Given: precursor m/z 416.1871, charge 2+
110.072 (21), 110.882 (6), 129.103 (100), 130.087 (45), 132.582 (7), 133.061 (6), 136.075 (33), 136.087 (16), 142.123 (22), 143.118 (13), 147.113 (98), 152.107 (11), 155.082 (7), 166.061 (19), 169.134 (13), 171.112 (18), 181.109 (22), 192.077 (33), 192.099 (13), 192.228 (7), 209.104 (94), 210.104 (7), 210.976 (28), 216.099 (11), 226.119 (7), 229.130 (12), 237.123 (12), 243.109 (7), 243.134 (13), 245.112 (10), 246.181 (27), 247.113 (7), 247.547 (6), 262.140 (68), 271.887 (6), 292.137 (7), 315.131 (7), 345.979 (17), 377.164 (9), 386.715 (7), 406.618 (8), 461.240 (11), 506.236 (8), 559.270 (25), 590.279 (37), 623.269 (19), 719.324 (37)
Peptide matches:
#1 AHM(ox)VDDK, 0.98
PTMs: oxidation on M3
Molecular formula: C33H54N10O13S
Mass error: +0.5 ppm
Share of listed intensity explained: 51%
Bonds covered: 4 of 6
From protein: DNA-directed RNA polymerase subunit beta (rpoB, P37870)
Protein positions: 1041-1047
Species: Bacillus subtilis
Order taken from the database: A1-H2, M3-V4
Annotated peaks:
y1-18: 129.10
y1: 147.11
b2: 209.10
y2: 262.14
y1-17: 130.09
y5-64: 559.27
a2: 181.11
H immonium: 110.07
y5: 623.27
y2-17: 245.11
y3: 377.16
b5-64: 506.24

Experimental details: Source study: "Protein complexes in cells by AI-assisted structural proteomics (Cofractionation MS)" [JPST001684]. Sample: Bacillus subtilis subsp. subtilis str. 168. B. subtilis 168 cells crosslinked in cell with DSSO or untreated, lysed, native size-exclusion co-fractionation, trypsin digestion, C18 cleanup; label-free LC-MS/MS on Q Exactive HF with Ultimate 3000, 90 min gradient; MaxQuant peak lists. Sample details: strain: 168. Enzymatic digestion was performed using trypsin.